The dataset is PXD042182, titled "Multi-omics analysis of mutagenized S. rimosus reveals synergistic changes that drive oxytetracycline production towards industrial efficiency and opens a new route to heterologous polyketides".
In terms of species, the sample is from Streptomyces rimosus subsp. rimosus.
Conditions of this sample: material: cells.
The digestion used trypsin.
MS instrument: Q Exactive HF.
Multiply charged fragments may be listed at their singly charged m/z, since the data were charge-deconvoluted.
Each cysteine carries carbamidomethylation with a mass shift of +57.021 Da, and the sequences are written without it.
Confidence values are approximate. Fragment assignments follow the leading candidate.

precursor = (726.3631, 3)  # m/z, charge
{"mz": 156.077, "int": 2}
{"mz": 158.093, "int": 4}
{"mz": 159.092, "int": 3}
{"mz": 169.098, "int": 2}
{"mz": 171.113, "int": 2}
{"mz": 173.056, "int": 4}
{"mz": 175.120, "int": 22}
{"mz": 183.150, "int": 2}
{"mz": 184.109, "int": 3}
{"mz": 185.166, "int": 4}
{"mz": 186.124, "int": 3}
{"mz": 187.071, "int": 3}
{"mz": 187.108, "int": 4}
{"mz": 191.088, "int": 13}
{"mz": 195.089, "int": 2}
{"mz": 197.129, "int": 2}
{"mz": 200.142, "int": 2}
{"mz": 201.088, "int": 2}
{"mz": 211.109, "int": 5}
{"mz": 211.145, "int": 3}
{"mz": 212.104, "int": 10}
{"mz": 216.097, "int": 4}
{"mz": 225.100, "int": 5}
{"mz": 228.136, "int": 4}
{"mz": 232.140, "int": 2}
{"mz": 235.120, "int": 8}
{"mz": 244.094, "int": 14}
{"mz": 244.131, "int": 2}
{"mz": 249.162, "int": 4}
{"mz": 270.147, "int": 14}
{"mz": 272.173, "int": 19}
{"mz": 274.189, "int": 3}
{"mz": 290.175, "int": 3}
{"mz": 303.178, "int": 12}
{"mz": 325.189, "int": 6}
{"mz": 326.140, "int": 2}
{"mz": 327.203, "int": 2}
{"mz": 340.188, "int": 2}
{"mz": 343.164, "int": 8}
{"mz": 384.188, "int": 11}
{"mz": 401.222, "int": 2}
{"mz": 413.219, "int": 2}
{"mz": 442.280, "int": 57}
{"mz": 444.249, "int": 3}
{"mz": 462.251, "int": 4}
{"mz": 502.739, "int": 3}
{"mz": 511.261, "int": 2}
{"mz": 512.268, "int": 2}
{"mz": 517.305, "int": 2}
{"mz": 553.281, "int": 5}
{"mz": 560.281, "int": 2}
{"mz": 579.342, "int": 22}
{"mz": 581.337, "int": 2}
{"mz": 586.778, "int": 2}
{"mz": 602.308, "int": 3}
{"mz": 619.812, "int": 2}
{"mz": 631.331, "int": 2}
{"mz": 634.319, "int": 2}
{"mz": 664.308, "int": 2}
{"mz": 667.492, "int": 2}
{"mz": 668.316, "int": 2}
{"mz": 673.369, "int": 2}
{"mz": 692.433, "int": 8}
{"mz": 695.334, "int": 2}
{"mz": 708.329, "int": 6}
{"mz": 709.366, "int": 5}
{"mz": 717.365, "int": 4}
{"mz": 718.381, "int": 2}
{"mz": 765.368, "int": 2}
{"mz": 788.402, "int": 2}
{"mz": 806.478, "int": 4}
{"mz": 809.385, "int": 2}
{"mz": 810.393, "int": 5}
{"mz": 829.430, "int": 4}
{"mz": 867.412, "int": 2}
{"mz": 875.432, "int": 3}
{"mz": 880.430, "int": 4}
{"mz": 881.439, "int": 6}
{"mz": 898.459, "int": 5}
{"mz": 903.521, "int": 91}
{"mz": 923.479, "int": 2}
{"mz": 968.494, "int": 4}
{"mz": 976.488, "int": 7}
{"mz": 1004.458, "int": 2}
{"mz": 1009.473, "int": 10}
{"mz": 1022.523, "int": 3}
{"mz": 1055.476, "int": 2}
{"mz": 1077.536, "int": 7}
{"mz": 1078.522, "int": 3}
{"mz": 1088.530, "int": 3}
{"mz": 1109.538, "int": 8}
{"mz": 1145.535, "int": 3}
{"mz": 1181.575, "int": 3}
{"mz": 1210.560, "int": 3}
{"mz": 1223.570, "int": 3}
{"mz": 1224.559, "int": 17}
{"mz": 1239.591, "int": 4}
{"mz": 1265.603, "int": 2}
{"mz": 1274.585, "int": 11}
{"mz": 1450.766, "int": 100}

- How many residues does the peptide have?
  Peptide length = 20 residues.

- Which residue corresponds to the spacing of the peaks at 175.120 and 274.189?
  A gap of 99.069 fits valine (V), residue mass 99.068.

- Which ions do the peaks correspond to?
  903.521 (y8); 442.280 (y4); 175.120 (y1); 579.342 (y5); 1274.585 (b12); 692.433 (y6); 325.189 (PNL internal); 898.459 (b8-H2O); 462.251 (PNLH internal); 158.093 (y1-NH3); 249.162 (a2); 829.430 (b7); 806.478 (y7); 290.175 (y5++); 1088.530 (b10); 1145.535 (b11); 602.308 (b5); 274.189 (y2); 788.402 (y15++); 634.319 (y18+++); 631.331 (y12++)

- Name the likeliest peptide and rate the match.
  IYSHTNLSGDGEPNLHPAVR
Assignment confidence: very high
Lower-ranked matches: none